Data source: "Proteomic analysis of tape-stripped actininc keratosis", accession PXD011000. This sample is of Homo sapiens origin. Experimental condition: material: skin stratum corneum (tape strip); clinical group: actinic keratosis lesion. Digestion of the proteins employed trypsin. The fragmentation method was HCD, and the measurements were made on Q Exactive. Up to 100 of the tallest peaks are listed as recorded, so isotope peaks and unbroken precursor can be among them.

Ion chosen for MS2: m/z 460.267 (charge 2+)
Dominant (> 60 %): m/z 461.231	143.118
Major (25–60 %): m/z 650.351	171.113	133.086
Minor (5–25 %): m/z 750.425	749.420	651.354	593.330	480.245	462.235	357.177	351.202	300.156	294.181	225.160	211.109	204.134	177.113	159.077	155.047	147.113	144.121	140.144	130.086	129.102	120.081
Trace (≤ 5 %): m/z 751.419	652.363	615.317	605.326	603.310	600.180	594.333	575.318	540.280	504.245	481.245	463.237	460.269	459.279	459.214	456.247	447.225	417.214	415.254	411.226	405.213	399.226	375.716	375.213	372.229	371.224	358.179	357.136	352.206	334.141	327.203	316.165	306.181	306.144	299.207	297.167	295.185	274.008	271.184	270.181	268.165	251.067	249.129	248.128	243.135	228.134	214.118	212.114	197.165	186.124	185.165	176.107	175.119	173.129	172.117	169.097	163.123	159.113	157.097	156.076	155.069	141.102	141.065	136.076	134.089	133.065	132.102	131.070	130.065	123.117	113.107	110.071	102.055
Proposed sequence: GLVGIE[Carbamidomethyl]FK 0.70
Neutral mass: 918.519 Da
Annotation: imm(F) 120.08, y1-H2O 129.10, y1-NH3 130.09, a2 143.12, a2 isotope 144.12, y1 147.11, internal-VG 157.10, b2 171.11, b2 isotope 172.12, b3 270.18, b3 isotope 271.18, y2 294.18, y2 isotope 295.19, y4++ 297.17, a4 299.21, internal-IE[Carbamidomethyl] 300.16, internal-E[Carbamidomethyl]F-CO 306.14, b4 327.20, internal-E[Carbamidomethyl]F 334.14, internal-GIE[Carbamidomethyl] 357.18, internal-GIE[Carbamidomethyl] isotope 358.18, y6++ 375.21, y6++ isotope 375.72, internal-IE[Carbamidomethyl]F 447.23, internal-VGIE[Carbamidomethyl] 456.25, p++ 460.27, y3-H2O 462.24, y3-H2O isotope 463.24, y3 480.25, y3 isotope 481.25, internal-GIE[Carbamidomethyl]F 504.25, y4-H2O 575.32, y4 593.33, y4 isotope 594.33, y5 650.35, y5 isotope 651.35, y5 2nd isotope 652.36, y6 749.42, y6 isotope 750.43